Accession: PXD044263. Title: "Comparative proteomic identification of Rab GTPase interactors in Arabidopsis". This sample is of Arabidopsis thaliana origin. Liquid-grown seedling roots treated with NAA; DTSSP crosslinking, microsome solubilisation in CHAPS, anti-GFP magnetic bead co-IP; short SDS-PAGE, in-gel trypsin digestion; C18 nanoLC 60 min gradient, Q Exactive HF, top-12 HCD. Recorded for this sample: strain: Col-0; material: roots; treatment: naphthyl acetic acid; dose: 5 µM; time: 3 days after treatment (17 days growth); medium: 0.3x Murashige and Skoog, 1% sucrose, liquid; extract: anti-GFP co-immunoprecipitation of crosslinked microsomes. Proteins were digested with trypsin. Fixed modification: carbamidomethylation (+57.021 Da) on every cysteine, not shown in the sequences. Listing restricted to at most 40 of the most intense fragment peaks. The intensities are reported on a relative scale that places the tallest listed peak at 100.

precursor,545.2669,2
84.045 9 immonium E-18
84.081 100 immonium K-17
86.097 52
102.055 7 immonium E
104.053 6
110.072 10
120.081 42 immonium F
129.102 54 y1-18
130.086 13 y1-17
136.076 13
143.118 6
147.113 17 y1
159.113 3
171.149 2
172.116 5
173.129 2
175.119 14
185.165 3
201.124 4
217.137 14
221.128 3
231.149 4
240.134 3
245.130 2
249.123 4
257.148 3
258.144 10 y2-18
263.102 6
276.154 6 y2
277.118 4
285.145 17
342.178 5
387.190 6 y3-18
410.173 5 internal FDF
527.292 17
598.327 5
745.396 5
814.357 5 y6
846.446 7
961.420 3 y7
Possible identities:
#1 KFDFFEEK 0.98
Chemical formula: C53H72N10O15; Calculated mass: 1088.5179 Da; Neutral mass: 1088.519 Da